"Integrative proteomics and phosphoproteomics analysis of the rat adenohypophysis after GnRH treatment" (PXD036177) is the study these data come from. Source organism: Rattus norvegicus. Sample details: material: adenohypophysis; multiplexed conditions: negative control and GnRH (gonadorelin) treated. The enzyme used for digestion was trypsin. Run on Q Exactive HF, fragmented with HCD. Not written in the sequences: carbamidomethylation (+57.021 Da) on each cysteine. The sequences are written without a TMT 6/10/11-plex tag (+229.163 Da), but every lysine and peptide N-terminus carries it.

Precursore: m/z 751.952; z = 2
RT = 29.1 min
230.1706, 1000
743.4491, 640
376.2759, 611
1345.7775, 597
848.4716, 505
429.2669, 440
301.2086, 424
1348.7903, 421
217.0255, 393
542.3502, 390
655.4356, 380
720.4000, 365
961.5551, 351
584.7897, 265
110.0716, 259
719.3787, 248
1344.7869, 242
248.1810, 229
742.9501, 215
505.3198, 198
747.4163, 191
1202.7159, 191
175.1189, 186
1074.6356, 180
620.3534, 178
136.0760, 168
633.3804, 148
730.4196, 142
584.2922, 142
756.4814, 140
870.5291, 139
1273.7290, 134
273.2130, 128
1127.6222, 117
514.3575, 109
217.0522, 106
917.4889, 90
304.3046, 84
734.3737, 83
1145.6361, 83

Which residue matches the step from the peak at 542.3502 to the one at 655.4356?
The gap equals 113.0854 and corresponds to leucine or isoleucine (L/I), which has a residue mass of 113.0841.

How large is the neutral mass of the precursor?
Take the m/z, subtract 1.00728, multiply what remains by 2, and you get 1501.889 Da.

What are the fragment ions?
y1 +K (376.2759); y2 +E (505.3198); y3 +Q (633.3804); y4 +N (747.4163); y5 +T (848.4716); y6 +L (961.5551); y7 +L (1074.6356); b1 +A (301.2086); b2 +Q (429.2669); b3 +L (542.3502); b4 +L (655.4356); b5 +T (756.4814); b6 +N (870.5291); b8 +QE (1127.6222); a1 (273.2130); a3 (514.3575); precursor-H2O++ (742.9501); precursor-NH3++ (743.4491); cleaved tag (230.1706)

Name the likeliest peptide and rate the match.
AQLLTNQEK
Posterior probability: 0.99
Close rivals: n/a

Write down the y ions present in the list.
y1, y2, y3, y4, y5, y6 and y7.

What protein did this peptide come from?
Mitochondrial ribosomal protein S30 (Mrps30, A0A8I6AUY4), residues 453 to 461 (other genes whose proteins hold it: 1).

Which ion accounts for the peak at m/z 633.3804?
What appears at m/z 633.3804 is y3, namely the last 3 residues (QEK), charge 1+.

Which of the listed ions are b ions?
b1, b2, b3, b4, b5, b6 and b8.